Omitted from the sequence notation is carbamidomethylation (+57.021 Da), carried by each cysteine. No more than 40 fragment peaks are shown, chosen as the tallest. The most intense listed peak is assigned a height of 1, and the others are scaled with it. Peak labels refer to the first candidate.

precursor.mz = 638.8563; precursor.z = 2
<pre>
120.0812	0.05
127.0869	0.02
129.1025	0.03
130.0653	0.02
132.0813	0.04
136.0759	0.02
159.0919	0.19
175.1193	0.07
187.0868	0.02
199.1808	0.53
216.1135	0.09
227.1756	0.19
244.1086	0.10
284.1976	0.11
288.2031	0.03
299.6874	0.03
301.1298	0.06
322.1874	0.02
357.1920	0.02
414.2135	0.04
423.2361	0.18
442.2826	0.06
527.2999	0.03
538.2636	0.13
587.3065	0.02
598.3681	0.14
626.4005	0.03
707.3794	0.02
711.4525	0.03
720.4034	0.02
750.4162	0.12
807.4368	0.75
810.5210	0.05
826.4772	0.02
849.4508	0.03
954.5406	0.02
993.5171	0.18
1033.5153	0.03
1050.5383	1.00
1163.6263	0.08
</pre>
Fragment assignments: 175.1193 = y1 +R; 322.1874 = y2 +F; 423.2361 = y3 +T; 538.2636 = y4 +D; 750.4162 = y6 +LV; 807.4368 = y7 +G; 993.5171 = y8 +W; 1050.5383 = y9 +G; 1163.6263 = y10 +L; 227.1756 = b2 +LL; 284.1976 = b3 +G; 527.2999 = b5 +WG; 1033.5153 = y9-NH3; 199.1808 = a2; 216.1135 = int GW-CO; 244.1086 = int GW; 301.1298 = int GWG; 357.1920 = int LGW; 414.2135 = int LGWG; 120.0812 = imm(F); 159.0919 = imm(W)
Best hit: LLGWGLVDTFR (very high)
Mods: none
Calculated monoisotopic mass: 1275.6976 Da
Intensity explained: 86%
Cleavages seen: 9 of 10
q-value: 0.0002
Order not fixed by the main ion series: L6-V7

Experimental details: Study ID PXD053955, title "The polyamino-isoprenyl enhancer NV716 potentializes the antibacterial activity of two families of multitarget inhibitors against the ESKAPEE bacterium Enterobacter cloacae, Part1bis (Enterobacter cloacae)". The sample analysed here came from Enterobacter cloacae. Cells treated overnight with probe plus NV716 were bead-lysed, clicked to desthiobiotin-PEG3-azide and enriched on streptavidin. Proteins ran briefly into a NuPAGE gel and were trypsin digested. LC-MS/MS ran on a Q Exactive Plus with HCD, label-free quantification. Recorded for this sample: strain: ATCC 23355; material: cell lysate; extract: streptavidin enrichment of click-labelled proteins. Cleaved with trypsin. Mass spectrometer: Q Exactive Plus. Where isotope peaks gave a fragment's charge, it was converted to its singly charged m/z.